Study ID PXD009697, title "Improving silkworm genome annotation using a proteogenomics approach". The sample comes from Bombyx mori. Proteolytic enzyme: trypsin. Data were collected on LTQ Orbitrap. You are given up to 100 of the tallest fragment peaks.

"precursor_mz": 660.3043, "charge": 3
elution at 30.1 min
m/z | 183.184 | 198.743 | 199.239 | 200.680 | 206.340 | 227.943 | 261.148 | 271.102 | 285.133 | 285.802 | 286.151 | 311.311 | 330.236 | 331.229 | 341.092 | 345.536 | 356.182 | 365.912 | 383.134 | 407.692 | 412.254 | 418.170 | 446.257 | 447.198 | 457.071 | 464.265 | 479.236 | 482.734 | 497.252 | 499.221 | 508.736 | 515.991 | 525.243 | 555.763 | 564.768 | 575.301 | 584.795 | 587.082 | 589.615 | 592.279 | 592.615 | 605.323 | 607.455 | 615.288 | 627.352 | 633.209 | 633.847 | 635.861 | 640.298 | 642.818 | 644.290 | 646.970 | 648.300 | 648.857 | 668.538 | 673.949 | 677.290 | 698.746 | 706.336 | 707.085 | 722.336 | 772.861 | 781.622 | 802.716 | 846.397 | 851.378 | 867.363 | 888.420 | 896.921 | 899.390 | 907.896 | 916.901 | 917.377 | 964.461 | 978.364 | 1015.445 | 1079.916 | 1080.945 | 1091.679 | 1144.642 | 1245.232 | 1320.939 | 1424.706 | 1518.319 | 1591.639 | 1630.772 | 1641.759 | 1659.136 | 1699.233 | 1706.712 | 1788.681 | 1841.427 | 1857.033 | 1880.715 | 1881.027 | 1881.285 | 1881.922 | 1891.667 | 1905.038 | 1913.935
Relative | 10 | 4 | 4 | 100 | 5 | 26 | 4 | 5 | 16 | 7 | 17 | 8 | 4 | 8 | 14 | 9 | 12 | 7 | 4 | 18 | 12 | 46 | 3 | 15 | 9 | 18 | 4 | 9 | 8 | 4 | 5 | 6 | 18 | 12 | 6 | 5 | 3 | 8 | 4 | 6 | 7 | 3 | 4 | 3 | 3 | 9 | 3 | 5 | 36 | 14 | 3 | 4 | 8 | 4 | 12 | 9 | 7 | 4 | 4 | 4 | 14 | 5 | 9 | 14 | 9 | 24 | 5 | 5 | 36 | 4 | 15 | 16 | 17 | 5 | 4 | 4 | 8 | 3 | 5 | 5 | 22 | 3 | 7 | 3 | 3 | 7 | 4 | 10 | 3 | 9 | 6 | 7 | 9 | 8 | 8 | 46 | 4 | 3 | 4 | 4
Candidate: GETFVHTNELQ(+0.98)M(+15.99)EEAVK
Confidence in the match: 99%
Runners-up: none found
PTMs: deamidation on Q11 and oxidation on M12; Matched intensity: 17%
Labelled peaks: 446.257: y4; 575.301: y5; 722.336: y6; 851.378: y7; 964.461: y8; 482.734: y8 2+; 772.861: y13 2+; 846.397: y14 2+; 896.921: y15 2+; 1015.445: b9; 564.768: b10 2+; 867.363: b15 2+; 916.901: b16 2+; 499.221: b9-H2O 2+; 555.763: b10-H2O 2+; 907.896: b16-H2O 2+